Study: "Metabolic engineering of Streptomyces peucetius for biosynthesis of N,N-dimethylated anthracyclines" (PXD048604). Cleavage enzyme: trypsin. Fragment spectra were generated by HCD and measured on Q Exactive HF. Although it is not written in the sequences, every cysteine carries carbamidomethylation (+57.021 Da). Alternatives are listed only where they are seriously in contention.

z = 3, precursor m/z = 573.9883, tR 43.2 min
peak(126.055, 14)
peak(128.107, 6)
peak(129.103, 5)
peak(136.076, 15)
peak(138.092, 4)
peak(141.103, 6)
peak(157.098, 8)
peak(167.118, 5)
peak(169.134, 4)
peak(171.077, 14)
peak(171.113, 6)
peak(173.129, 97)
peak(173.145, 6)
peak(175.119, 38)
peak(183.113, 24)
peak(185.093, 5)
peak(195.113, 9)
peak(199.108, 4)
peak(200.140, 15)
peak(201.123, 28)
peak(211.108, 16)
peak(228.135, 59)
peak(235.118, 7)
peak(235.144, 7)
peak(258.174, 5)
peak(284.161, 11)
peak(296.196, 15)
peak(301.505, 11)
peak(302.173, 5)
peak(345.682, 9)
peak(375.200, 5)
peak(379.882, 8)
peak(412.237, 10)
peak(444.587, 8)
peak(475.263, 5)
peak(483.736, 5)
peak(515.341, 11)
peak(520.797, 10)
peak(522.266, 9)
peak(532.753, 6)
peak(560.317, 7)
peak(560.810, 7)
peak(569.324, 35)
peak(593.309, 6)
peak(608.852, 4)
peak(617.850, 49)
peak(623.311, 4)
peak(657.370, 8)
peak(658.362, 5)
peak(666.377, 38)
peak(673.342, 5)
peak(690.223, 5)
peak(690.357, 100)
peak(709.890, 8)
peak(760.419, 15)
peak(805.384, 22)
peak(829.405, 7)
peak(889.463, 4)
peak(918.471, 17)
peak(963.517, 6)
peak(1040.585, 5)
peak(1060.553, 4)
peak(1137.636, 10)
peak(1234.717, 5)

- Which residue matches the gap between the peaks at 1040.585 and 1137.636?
  The peaks are 97.051 apart, matching proline (P) with residue mass 97.053.

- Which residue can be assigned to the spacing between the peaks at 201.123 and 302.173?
  Observed difference: 101.050. Matching residue: threonine (T). Residue mass: 101.048.

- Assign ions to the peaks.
  175.119 is y1 +R; 515.341 is y4 +ALR; 258.174 is y4++; 1040.585 is y9; 520.797 is y9++; 1137.636 is y10 +P; 569.324 is y10++; 617.850 is y11++ +P; 666.377 is y12++ +P; 709.890 is y13++ +S; 760.419 is y14++ +T; 201.123 is b2 +SI; 302.173 is b3 +T; 560.317 is y10-H2O++; 560.810 is y10-NH3++; 657.370 is y12-H2O++; 183.113 is b2-H2O; 284.161 is b3-H2O; 173.129 is a2; 157.098 is internal-SP-CO; 167.118 is internal-PP-CO; 185.093 is internal-SP; 195.113 is internal-PP

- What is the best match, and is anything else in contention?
  SITSPPPPEALDALRR
Estimated probability: 99%
Another precursor seems to contribute: LNIDPAFAER (2+, m/z 573.30): 228.135 is b2; 375.200 is y3; 522.266 is y4; 690.357 is y6; 805.384 is y7; 918.471 is y8